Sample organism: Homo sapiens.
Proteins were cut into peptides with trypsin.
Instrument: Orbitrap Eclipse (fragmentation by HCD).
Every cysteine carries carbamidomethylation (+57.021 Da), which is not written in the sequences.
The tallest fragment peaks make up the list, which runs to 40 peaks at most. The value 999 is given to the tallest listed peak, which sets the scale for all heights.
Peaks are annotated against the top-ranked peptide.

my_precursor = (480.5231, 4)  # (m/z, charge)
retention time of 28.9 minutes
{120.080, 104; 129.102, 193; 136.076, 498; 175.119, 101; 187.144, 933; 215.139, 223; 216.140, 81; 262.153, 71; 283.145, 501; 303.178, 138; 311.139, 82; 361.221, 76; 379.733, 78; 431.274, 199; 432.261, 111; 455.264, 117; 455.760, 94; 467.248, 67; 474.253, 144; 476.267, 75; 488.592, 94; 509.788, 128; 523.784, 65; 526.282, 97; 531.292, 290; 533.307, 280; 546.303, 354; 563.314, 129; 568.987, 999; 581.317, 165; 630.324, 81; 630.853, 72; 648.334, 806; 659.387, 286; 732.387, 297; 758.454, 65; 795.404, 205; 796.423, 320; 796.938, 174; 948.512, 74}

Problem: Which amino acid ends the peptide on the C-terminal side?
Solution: Arginine (R).

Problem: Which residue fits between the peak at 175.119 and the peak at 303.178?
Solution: The residue matching the gap of 128.059 is glutamine (Q), residue mass 128.059.

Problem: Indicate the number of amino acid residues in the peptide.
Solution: It contains 15 residues.

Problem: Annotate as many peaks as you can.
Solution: 175.119 = y1; 303.178 = y2; 431.274 = y3; 216.140 = y3^2; 546.303 = y4; 659.387 = y5; 758.454 = y6; 379.733 = y6^2; 732.387 = y11^2; 488.592 = y11^3; 796.423 = y12^2; 531.292 = y12^3; 568.987 = y13^3; 455.264 = y14^4; 215.139 = b2; 581.317 = b9^2; 630.853 = b10^2; 187.144 = a2; 476.267 = parent-NH3^4; 136.076 = Imm-Y

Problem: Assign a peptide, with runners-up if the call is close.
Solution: TLLKERYQEVLDKQR [near certain]